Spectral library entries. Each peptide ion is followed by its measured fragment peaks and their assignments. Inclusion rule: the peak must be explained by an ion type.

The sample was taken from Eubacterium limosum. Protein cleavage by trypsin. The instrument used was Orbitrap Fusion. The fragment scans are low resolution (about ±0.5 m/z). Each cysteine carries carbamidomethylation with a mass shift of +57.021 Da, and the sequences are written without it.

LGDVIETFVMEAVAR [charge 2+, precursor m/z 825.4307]
	m/z 416.4 int 2017 ann y(4)
	m/z 470.3 int 1860 ann a(5)
	m/z 498.4 int 2219 ann b(5)
	m/z 545.4 int 1941 ann y(5)
	m/z 627.3 int 2173 ann b(6)
	m/z 676.4 int 6284 ann y(6)
	m/z 775.4 int 7383 ann y(7)
	m/z 816.6 int 6157 ann p-H2O 2+
	m/z 875.5 int 2554 ann b(8)
	m/z 922.5 int 5571 ann y(8)
	m/z 923.5 int 2715 ann y(8) isotope
	m/z 956.6 int 2025 ann b(9)-H2O
	m/z 974.5 int 3481 ann b(9)
	m/z 1023.6 int 6597 ann y(9)
	m/z 1024.6 int 2018 ann y(9) isotope
	m/z 1152.6 int 10000 ann y(10)
	m/z 1153.6 int 3831 ann y(10) isotope
	m/z 1234.7 int 2008 ann b(11)
	m/z 1265.8 int 4023 ann y(11)
	m/z 1305.7 int 2048 ann b(12)
	m/z 1404.8 int 2344 ann b(13)
Probability: 0.99

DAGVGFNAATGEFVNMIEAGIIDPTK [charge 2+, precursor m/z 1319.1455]
	m/z 460.2 int 3701 ann y(4)
	m/z 743.5 int 2498 ann y(7)
	m/z 814.5 int 2893 ann y(8)
	m/z 887.4 int 2040 ann b(10)-NH3
	m/z 943.5 int 2500 ann y(9)
	m/z 944.5 int 2869 ann b(11)-NH3
	m/z 1056.7 int 3008 ann y(10)
	m/z 1148.5 int 2496 ann y(22) 2+
	m/z 1187.8 int 3396 ann y(11)
	m/z 1301.8 int 10000 ann y(12)
	m/z 1302.7 int 5063 ann y(12) isotope
	m/z 1336.6 int 3459 ann b(14)
	m/z 1337.7 int 1918 ann b(14) isotope
	m/z 1400.9 int 3203 ann y(13)
	m/z 1433.8 int 2267 ann b(15)-NH3
	m/z 1450.7 int 1823 ann b(15)
	m/z 1547.9 int 6885 ann y(14)
	m/z 1548.8 int 3857 ann y(14) isotope
	m/z 1694.8 int 3684 ann b(17)
	m/z 1695.9 int 1965 ann b(17) isotope
	m/z 1734.0 int 4780 ann y(16)
	m/z 1734.9 int 4495 ann y(16) isotope
	m/z 1835.0 int 6514 ann y(17)
	m/z 1835.9 int 9150 ann y(17) isotope
	m/z 1906.0 int 4414 ann y(18)
	m/z 1907.0 int 2222 ann y(18) isotope
Probability: 0.99

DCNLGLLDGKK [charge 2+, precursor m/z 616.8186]
	m/z 276.1 int 2009 ann b(2)
	m/z 332.3 int 2004 ann y(3)
	m/z 390.1 int 1780 ann b(3)
	m/z 447.3 int 1311 ann y(4)
	m/z 475.2 int 1720 ann a(4)
	m/z 479.4 int 1125 ann y(9) 2+
	m/z 503.3 int 1659 ann b(4)
	m/z 559.3 int 9287 ann y(10) 2+
	m/z 607.6 int 3638 ann p-H2O 2+
	m/z 656.3 int 948 ann b(6)-NH3 or y(6)-NH3
	m/z 673.4 int 1420 ann y(6) or b(6)
	m/z 730.4 int 10000 ann y(7)
	m/z 731.4 int 2834 ann y(7) isotope
	m/z 843.6 int 2216 ann y(8)
	m/z 844.6 int 1132 ann y(8) isotope
	m/z 957.6 int 2615 ann y(9)
	m/z 958.6 int 1262 ann y(9) isotope
Probability: 0.99